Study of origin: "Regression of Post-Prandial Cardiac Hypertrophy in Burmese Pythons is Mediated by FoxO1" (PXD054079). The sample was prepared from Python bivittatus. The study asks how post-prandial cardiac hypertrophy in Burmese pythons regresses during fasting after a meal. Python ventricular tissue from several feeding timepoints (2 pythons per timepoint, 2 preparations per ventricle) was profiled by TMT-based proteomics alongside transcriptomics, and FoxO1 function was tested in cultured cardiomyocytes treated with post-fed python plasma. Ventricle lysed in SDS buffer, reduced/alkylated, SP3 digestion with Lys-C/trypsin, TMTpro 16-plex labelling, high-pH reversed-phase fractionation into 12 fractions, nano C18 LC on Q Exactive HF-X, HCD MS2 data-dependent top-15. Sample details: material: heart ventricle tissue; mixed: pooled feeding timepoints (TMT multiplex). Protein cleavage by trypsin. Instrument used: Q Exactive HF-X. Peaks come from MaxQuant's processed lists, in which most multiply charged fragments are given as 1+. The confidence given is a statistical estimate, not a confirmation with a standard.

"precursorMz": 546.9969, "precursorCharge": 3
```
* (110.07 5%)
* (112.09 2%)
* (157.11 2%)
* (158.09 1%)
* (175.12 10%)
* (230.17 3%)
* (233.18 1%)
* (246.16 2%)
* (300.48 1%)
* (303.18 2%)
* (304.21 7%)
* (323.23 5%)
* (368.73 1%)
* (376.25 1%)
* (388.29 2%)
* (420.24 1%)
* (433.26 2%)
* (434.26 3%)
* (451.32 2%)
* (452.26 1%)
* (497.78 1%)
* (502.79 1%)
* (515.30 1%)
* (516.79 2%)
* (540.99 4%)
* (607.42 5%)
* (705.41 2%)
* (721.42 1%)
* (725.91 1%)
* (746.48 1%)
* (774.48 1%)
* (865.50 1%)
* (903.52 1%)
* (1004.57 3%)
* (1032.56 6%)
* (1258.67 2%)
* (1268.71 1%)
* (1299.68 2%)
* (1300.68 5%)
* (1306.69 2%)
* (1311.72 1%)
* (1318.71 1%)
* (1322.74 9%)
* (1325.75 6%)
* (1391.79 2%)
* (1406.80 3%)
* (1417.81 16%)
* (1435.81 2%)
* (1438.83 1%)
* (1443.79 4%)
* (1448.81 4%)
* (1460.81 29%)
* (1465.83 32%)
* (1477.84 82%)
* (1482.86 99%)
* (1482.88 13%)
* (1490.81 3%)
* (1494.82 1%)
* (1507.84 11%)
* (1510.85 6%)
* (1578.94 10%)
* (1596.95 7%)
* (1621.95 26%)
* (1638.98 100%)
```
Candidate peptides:
* [+304.2071]-ALREEEK[+304.2071]R | probable, 90%
Mods: a TMTpro tag on the N-terminus and a TMTpro tag on K7; Molecular formula: C58[13C]14H125N17[15N]4O21; Precursor mass error: -1.3 ppm; Intensity explained: 27%; Bond coverage: 6 of 7; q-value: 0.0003; Protein match: Coiled-coil domain-containing protein 134 (CCDC134, A0A9F2R3Y6); Taxon: Python bivittatus; Observed mass: 1637.969 Da; Residues whose order the peaks leave open: L2-R3
Identified fragments: precursor = 1638.98, y1 = 175.12, y2++ = 304.21, b6 = 1032.56, y2 = 607.42, b3++ = 323.23, precursor-H2O+++ = 540.99, a6 = 1004.57, b6++ = 516.79, R-NH3 immonium = 112.09, y1-H2O = 157.11, y4++ = 433.26, b5 = 903.52, b1 = 376.25, y1-NH3 = 158.09, y3++ = 368.73, y5++ = 497.78, b5++ = 452.26, a4 = 746.48, b4 = 774.48, y4 = 865.50